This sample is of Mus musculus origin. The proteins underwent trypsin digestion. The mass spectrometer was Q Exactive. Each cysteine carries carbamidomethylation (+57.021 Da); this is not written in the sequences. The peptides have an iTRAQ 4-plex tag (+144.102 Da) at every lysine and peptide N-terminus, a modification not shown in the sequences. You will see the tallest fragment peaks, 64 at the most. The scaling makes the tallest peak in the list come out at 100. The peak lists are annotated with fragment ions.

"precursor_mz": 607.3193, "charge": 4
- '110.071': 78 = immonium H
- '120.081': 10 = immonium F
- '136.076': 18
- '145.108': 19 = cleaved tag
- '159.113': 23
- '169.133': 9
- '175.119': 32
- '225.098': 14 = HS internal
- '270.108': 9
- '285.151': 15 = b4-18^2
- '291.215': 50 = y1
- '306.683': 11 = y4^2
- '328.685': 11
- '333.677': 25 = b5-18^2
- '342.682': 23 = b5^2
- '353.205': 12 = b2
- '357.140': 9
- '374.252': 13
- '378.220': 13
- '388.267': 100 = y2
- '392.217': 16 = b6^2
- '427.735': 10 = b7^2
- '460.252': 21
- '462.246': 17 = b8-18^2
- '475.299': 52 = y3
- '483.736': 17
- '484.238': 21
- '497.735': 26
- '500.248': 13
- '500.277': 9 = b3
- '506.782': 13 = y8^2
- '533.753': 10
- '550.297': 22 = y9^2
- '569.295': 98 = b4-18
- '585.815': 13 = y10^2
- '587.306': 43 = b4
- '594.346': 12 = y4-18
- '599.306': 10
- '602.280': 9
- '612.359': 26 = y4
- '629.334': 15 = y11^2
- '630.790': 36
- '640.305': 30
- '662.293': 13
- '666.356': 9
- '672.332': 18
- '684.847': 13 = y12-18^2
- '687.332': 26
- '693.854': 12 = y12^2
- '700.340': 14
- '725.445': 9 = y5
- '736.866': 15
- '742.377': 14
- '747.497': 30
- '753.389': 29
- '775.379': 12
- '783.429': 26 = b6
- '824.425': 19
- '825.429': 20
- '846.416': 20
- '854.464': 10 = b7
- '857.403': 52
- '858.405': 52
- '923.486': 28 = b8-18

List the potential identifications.
  HAFSPVASVESASGETLHSPK (99%)

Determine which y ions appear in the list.
y1, y2, y3, y4, y5, y8, y9, y10, y11 and y12.